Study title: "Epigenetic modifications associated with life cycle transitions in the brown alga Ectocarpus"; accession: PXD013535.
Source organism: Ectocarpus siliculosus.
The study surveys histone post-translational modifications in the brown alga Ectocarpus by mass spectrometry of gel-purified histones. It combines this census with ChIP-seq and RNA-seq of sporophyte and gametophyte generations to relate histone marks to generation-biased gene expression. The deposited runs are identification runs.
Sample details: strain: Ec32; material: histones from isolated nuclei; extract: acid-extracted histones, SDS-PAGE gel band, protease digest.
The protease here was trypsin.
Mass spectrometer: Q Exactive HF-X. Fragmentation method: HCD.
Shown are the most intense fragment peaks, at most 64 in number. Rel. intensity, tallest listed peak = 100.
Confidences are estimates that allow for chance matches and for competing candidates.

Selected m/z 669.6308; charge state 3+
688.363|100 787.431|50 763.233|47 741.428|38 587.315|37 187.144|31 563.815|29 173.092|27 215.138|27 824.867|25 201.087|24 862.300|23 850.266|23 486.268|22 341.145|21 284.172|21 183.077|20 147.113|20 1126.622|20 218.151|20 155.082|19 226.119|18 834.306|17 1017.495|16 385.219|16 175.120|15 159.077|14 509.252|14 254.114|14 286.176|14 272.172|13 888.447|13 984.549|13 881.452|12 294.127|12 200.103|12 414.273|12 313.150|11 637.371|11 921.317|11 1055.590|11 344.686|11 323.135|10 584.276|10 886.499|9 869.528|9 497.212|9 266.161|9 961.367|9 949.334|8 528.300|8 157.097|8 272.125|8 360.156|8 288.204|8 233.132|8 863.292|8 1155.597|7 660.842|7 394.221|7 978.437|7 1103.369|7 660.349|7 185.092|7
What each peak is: {"147.113": "y1", "284.172": "y2", "385.219": "y3", "486.268": "y4", "587.315": "y5", "688.363": "y6", "344.686": "y6++", "787.431": "y7", "394.221": "y7++", "886.499": "y8", "824.867": "y14++", "201.087": "b2", "272.125": "b3", "266.161": "y2-H2O", "183.077": "b2-H2O", "254.114": "b3-H2O", "341.145": "b4-H2O", "1103.369": "b10-H2O", "173.092": "a2", "360.156": "internal PFD", "497.212": "internal PFDH", "763.233": "internal PFDHC[+47.9847]D"}
Top hit: EAASPFDHC[+47.9847]DVVTTTTHK
Confidence: moderate
Other possibilities: none close
Neutral mass: 2005.871 Da